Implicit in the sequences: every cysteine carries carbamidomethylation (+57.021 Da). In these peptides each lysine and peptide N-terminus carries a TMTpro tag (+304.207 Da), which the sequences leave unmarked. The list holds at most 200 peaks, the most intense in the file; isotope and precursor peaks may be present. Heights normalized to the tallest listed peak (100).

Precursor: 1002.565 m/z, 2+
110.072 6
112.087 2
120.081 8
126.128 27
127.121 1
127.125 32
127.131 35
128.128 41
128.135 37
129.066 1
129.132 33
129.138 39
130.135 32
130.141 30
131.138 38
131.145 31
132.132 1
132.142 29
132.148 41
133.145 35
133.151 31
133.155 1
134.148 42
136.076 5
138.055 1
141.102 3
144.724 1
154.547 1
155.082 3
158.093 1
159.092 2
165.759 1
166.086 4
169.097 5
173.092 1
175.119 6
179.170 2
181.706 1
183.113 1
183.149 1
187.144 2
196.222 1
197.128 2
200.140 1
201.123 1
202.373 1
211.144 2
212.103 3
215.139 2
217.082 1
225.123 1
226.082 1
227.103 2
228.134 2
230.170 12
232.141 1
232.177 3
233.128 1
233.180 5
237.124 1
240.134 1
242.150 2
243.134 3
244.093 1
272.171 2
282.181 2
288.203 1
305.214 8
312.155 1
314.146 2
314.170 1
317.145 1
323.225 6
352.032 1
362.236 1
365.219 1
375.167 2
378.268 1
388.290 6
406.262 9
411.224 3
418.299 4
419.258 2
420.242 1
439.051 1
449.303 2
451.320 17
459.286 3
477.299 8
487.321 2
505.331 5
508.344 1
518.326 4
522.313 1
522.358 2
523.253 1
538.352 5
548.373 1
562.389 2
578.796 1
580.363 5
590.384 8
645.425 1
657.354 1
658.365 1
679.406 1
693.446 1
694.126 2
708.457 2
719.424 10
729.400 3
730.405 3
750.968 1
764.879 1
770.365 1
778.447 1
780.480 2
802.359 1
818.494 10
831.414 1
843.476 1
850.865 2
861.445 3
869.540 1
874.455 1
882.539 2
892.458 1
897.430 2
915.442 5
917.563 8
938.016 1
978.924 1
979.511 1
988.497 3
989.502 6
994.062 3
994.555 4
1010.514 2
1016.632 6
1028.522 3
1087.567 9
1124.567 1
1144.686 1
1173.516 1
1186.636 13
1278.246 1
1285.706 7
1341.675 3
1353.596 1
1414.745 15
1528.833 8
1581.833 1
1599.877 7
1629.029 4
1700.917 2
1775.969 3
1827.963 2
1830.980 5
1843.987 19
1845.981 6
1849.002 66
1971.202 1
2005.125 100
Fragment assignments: [(175.12, "y1 +R"), (232.14, "y2 +G"), (658.37, "y7"), (729.40, "y8 +A"), (988.50, "y10 +QM"), (1087.57, "y11 +V"), (1186.64, "y12 +V"), (1285.71, "y13 +V"), (1414.75, "y14 +E"), (406.26, "b1 +T"), (477.30, "b2 +A"), (590.38, "b3 +I"), (719.42, "b4 +E"), (818.49, "b5 +V"), (917.56, "b6 +V"), (1016.63, "b7 +V"), (1144.69, "b8 +Q"), (158.09, "y1-17"), (1581.83, "y16-17"), (459.29, "b2-18"), (378.27, "a1"), (449.30, "a2"), (562.39, "a3"), (228.13, "GIG internal"), (314.15, "AANG internal"), (314.17, "AIE internal"), (112.09, "immonium R-17"), (305.21, "tag ion"), (126.13, "reporter ion"), (127.12, "reporter ion"), (127.13, "reporter ion"), (127.13, "reporter ion"), (128.13, "reporter ion"), (128.14, "reporter ion"), (129.13, "reporter ion"), (129.14, "reporter ion"), (130.14, "reporter ion"), (130.14, "reporter ion"), (131.14, "reporter ion"), (131.15, "reporter ion"), (132.14, "reporter ion"), (132.15, "reporter ion"), (133.15, "reporter ion"), (133.15, "reporter ion"), (133.16, "reporter ion"), (134.15, "reporter ion")]
ID: TAIEVVVQMAAANGIGR
Certainty: 0.99
Next best: n/a
Modified residues: only the fixed ones
Formula: C80[13C]7H151N23[15N]2O26S
Cleavages seen: 12 of 16
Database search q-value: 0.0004
Protein match: Phosphoglucomutase-like protein 5 (PGM5, A0A9F2WHC1)
Residues: 74-90
Species: Python bivittatus
Precursor neutral mass: 2003.115 Da

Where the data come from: The biological source of the sample is Python bivittatus. Sample conditions: material: heart ventricle tissue; mixed: pooled feeding timepoints (TMT multiplex). Proteolysis: trypsin. The data come from Q Exactive HF-X. Peaks come from MaxQuant's processed lists, in which most multiply charged fragments are given as 1+.